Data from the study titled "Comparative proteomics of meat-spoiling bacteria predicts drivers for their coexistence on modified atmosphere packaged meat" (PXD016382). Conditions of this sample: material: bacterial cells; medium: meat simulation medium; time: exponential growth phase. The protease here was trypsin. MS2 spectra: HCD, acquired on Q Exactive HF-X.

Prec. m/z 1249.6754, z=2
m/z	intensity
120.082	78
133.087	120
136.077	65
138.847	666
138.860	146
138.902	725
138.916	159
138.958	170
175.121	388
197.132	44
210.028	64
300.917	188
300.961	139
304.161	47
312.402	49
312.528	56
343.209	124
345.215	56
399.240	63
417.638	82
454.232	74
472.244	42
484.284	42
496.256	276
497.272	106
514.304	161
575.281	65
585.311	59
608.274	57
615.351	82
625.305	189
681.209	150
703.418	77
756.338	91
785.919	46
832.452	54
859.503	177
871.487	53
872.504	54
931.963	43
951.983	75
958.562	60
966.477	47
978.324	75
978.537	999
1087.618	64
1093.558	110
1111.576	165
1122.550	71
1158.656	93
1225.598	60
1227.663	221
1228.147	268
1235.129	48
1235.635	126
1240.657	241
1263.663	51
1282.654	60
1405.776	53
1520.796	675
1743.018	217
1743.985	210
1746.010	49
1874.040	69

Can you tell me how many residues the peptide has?
It contains 22 residues.

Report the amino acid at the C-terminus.
Arginine, i.e. R.

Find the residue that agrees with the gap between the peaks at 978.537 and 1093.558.
Measured gap 115.021 versus residue mass 115.027: a match to aspartate (D).

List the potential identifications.
(-17.03)-QLRDEMPIGVLAVDSIYTPIER
Probability correct: 90%
Other possibilities: none close

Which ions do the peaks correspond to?
Y immonium 136.077 | y1 175.121 | a2 197.132 | y2 304.161 | y3-H2O 399.240 | b4 496.256 | y4-NH3 497.272 | y4 514.304 | b5-NH3 608.274 | y5 615.351 | b5 625.305 | b6 756.338 | b8 966.477 | y8 978.537 | y9 1093.558 | b10 1122.550 | b11 1235.635 | p-H2O(2+) 1240.657 | y11 1263.663 | b13 1405.776 | b14 1520.796 | y16 1743.018 | y17 1874.040

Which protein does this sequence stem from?
DNA-directed RNA polymerase subunit alpha (rpoA, A0AB35G077, Leuconostoc gelidum), residues 154 to 175.

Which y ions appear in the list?
y1, y2, y4, y5, y8, y9, y11, y16 and y17.